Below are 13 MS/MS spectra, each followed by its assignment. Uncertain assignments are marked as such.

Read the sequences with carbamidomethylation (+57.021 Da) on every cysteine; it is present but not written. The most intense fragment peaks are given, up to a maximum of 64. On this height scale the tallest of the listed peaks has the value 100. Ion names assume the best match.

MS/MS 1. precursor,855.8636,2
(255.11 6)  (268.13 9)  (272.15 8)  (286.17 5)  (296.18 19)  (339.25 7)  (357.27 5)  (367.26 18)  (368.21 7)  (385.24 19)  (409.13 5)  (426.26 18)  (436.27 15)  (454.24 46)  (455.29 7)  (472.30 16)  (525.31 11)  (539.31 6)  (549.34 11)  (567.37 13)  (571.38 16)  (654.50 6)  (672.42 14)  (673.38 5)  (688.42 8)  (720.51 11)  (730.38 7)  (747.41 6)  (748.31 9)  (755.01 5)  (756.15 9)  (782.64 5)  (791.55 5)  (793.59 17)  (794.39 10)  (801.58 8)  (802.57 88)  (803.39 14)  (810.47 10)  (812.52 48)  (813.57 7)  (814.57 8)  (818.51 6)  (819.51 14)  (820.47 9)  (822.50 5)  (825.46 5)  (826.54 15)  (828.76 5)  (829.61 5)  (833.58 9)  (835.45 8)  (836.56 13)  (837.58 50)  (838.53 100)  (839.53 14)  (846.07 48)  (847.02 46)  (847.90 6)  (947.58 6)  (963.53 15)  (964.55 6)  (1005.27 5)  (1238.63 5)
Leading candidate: no confident match
Precursor neutral mass: 1709.713 Da

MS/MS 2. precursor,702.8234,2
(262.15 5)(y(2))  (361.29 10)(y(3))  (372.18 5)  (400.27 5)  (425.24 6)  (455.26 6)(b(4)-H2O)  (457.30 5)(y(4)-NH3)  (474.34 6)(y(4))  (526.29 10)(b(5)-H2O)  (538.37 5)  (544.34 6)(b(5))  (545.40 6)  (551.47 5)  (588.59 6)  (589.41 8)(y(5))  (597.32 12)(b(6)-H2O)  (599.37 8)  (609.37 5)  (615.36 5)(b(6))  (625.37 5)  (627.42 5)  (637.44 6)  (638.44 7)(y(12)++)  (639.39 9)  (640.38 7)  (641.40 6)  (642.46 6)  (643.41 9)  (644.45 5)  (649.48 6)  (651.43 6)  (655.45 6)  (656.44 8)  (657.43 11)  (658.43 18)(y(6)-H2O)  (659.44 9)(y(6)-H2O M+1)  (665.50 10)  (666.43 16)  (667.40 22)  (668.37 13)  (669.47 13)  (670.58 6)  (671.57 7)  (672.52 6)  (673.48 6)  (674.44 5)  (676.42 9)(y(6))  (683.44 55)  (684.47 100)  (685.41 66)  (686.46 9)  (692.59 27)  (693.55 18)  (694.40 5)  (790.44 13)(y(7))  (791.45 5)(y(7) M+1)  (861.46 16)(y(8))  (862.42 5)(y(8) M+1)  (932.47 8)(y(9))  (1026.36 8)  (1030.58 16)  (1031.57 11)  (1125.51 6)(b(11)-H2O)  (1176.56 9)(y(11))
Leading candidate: [+42.0106]-SVDEAANSDIVDK - 65%
Precursor neutral mass: 1403.632 Da

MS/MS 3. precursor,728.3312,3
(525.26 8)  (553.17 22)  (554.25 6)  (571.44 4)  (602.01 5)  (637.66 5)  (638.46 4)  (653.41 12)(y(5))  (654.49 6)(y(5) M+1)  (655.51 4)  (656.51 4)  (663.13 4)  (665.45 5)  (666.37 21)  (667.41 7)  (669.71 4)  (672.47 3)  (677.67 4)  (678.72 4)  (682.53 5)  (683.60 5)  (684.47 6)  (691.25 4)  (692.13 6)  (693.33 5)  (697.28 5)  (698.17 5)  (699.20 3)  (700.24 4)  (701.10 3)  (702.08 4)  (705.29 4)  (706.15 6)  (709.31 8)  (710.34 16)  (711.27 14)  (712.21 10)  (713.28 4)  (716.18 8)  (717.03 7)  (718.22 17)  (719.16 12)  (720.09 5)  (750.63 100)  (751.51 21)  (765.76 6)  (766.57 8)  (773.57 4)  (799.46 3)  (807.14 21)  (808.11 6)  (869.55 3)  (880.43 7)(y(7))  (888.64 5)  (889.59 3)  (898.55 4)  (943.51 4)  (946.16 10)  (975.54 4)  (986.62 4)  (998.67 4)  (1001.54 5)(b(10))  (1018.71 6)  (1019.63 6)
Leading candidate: STEAGGSYTFSSQNIYDEVK - 65%
Precursor neutral mass: 2181.972 Da

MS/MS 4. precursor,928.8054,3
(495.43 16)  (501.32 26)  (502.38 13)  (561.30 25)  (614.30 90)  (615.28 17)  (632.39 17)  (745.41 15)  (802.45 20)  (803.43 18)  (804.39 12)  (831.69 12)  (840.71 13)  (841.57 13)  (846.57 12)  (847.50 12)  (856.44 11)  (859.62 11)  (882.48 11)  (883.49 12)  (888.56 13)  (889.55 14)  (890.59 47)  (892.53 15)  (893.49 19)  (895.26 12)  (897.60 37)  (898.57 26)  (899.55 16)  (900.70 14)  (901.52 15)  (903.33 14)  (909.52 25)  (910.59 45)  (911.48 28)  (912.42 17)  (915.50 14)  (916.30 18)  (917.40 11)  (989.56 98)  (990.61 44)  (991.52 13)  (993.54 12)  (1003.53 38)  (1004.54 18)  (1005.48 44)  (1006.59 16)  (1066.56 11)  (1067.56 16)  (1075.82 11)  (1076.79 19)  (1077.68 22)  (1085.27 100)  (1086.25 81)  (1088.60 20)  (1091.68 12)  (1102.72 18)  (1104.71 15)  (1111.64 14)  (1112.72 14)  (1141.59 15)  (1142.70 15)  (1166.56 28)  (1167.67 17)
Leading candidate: not identified
Precursor neutral mass: 2783.394 Da

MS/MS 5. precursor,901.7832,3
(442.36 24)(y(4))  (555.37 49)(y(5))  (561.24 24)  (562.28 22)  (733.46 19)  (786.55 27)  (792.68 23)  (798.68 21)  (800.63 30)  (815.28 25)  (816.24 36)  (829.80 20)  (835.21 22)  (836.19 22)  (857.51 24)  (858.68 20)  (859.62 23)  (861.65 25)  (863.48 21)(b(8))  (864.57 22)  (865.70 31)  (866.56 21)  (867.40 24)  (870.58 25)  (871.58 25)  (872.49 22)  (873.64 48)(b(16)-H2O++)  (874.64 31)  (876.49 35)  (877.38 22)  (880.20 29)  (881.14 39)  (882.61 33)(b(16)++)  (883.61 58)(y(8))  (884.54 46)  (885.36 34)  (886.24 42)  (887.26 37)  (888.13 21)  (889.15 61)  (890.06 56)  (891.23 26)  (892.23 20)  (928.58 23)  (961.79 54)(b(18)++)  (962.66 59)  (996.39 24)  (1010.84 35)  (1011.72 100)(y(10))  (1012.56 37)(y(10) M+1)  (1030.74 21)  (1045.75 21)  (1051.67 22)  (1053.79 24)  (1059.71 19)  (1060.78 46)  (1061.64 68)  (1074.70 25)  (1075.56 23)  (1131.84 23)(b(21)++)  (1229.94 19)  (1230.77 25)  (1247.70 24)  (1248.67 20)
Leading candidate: SEISALYVEDN[+0.9840]IEPMAGTNIIPGLR - 35% / SEISALYVEDNIEPMAGTN[+0.9840]IIPGLR - 15%
Too few site-determining ions to place the modification firmly.
Precursor neutral mass: 2702.328 Da

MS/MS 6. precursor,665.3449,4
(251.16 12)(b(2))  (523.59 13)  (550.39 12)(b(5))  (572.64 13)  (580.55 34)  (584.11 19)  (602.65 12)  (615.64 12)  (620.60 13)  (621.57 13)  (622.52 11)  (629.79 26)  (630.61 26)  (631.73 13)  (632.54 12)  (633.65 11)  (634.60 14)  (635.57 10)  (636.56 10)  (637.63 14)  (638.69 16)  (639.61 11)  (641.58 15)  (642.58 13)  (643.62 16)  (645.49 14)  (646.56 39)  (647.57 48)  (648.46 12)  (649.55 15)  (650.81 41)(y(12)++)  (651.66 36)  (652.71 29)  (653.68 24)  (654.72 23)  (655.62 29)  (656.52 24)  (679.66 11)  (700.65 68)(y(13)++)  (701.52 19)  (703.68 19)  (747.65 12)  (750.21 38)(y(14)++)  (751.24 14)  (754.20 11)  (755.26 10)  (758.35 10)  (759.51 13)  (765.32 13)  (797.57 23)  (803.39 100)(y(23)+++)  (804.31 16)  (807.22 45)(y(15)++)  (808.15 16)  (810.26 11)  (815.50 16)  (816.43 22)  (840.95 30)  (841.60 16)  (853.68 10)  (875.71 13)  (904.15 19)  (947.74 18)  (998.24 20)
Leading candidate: HLDALLTSGHN[+0.9840]VVGVFTQPDRPAGR - 60% / HLDALLTSGHNVVGVFTQPDRPAGR via the M+1 peak - 10%
The 1 Da shift has two readings: isotope or deamidation.
Precursor neutral mass: 2657.350 Da

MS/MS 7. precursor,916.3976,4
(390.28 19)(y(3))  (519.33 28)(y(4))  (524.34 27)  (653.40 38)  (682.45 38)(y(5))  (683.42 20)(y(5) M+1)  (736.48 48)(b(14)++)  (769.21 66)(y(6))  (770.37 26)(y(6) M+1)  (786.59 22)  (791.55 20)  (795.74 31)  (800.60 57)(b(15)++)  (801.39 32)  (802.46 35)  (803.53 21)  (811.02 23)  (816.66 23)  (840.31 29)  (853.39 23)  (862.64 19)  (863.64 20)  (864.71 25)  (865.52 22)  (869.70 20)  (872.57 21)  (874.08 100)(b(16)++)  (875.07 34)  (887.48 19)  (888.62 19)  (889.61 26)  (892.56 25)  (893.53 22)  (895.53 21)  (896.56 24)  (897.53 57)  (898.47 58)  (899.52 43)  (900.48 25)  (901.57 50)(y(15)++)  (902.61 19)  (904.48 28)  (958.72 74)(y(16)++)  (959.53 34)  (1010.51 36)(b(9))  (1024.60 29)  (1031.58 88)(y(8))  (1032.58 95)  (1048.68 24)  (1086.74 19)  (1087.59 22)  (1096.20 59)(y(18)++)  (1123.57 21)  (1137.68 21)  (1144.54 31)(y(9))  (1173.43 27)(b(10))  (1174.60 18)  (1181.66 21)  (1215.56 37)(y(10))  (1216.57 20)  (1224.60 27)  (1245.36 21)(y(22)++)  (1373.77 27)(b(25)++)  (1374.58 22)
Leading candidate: HDTSDYGFSYGAGLQFNPM[+15.9949]ENVALDFSYEQSR via the M+1 peak - 60% / HDTSDYGFSYGAGLQFNPM[+15.9949]EN[+0.9840]VALDFSYEQSR - 10% / HDTSDYGFSYGAGLQFN[+0.9840]PM[+15.9949]ENVALDFSYEQSR - 10%
Precursor neutral mass: 3661.561 Da (M+1 peak)

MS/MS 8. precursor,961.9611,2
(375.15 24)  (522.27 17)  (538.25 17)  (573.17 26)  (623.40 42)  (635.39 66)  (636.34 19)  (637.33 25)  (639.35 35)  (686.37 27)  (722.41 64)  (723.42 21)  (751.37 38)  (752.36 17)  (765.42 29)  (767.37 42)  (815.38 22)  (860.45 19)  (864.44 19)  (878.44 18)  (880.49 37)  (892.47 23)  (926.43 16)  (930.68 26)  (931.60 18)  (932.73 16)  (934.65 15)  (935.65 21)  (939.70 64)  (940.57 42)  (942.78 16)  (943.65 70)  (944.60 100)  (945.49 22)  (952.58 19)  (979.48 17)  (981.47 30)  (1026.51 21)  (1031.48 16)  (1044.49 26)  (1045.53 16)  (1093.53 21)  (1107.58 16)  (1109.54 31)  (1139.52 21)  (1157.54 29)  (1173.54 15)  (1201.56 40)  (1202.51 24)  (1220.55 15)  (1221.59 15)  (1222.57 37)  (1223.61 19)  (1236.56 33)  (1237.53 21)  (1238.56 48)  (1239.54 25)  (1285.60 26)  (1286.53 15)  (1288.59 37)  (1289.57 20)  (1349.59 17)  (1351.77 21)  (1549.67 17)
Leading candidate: unassigned
Precursor neutral mass: 1921.908 Da

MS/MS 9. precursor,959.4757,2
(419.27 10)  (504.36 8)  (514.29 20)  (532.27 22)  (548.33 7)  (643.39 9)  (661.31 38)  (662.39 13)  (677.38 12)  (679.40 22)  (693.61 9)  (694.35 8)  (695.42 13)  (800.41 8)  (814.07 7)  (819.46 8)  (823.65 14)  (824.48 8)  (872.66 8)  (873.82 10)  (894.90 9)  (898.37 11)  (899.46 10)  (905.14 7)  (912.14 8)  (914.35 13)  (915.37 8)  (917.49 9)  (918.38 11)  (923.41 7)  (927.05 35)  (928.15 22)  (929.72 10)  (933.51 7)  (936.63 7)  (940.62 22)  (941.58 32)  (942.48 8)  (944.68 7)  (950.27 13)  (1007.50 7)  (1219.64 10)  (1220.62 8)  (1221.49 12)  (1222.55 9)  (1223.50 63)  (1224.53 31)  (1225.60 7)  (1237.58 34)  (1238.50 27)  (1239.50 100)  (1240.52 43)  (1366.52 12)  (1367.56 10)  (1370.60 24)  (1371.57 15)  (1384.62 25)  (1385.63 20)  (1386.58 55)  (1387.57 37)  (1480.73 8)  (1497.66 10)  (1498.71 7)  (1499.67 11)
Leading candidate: no confident match
Precursor neutral mass: 1916.937 Da

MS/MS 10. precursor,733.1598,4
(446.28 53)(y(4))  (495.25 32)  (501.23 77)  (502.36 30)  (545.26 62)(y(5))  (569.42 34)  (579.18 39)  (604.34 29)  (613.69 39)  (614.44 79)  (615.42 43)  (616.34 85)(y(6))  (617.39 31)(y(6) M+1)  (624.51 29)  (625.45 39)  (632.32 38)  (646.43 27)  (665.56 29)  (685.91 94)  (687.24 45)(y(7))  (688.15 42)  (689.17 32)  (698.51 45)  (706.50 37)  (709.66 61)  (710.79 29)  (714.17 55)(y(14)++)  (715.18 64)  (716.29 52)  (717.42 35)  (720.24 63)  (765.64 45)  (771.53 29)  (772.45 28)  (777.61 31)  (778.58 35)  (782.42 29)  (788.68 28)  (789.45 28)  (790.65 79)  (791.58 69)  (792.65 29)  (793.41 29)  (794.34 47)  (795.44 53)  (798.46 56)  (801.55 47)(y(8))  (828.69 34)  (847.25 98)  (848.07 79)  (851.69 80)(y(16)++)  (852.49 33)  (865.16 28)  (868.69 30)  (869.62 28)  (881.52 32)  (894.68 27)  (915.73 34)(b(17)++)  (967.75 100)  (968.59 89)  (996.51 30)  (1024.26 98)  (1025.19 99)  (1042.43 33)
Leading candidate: IGTITTLINDIAFQTNILALNAAVEAAR via the M+2 peak - 85%
PTMs: none
Monoisotopic mass: 2926.6128 Da
Share of listed intensity explained: 16%
Backbone bonds with an ion: 8 of 27
Precursor neutral mass: 2928.610 Da (M+2 peak)

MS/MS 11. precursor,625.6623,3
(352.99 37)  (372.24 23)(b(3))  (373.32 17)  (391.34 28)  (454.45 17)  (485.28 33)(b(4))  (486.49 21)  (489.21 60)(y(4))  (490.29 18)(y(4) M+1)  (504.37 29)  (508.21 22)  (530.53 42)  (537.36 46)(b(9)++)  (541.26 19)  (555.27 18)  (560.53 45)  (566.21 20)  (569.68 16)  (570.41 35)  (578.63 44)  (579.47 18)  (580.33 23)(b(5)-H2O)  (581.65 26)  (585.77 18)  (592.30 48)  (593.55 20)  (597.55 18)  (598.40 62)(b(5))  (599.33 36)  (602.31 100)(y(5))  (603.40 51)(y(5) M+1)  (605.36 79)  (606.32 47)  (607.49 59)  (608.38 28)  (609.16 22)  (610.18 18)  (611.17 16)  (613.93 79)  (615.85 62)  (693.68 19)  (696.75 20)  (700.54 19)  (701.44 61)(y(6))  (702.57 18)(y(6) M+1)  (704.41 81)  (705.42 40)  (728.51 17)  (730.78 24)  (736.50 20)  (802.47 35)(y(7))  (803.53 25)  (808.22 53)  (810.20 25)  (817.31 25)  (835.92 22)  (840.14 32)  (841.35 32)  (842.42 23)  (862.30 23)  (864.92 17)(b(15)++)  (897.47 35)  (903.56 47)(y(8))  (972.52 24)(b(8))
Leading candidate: [+42.0106]-LSEILDQMTTVLNDLK - 75%
Precursor neutral mass: 1873.965 Da

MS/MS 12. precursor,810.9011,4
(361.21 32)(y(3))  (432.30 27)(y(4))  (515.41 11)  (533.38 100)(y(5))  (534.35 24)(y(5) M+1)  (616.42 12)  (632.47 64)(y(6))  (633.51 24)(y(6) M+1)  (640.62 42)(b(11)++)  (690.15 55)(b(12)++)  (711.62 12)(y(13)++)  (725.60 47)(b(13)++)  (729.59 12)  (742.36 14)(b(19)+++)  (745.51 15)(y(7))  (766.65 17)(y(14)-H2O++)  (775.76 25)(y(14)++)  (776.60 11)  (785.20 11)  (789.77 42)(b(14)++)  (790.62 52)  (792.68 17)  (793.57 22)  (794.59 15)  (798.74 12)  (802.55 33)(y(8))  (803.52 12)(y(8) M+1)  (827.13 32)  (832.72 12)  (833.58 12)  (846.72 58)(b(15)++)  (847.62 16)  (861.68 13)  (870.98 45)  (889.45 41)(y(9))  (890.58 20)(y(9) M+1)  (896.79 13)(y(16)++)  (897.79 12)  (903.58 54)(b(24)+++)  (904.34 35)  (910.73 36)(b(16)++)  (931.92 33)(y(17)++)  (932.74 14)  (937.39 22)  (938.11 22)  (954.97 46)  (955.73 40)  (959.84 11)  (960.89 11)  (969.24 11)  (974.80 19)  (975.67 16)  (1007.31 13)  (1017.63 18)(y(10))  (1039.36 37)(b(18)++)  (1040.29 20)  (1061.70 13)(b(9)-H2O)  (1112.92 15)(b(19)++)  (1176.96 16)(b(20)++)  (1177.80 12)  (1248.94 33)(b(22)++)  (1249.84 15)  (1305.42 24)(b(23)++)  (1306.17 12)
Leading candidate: [+42.0106]-KHEIISEAEAEVAEIQEQFQSGLVTAGER - 65%
Precursor neutral mass: 3239.575 Da

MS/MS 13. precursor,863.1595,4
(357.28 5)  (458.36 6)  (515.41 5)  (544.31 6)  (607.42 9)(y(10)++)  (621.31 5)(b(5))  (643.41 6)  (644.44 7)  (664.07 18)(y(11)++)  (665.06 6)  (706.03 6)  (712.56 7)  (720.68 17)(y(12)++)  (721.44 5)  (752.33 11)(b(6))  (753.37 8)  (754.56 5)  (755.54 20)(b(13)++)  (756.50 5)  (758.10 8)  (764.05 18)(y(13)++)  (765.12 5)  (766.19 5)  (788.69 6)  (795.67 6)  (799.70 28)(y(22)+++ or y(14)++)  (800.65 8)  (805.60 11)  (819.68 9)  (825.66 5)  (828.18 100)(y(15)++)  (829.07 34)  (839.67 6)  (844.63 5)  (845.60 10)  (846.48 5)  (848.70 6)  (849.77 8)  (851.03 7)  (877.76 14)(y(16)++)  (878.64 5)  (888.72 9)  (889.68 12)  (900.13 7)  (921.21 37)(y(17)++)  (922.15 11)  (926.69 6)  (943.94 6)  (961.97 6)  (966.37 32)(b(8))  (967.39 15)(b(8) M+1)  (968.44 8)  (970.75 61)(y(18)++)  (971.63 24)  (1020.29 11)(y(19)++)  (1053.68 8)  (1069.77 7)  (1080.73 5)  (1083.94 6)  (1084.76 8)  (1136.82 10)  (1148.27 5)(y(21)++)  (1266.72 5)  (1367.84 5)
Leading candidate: DQVDYMDVSTQQVVSVGASLIPFLEHDDANR via the M+1 peak - 90%
PTMs: none
Monoisotopic mass: 3447.6253 Da
Share of listed intensity explained: 52%
Backbone bonds with an ion: 13 of 30
Precursor neutral mass: 3448.609 Da (M+1 peak)

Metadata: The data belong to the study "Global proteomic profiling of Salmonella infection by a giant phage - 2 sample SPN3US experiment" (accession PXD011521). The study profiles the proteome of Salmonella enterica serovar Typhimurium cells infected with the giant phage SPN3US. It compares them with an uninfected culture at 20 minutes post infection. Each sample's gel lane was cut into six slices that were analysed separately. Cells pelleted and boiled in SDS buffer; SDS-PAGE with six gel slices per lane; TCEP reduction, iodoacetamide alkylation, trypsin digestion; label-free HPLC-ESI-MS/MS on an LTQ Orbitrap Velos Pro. Protease used: trypsin. Mass spectrometer: LTQ Orbitrap Velos. Expect fragment mass errors of up to 0.5 m/z.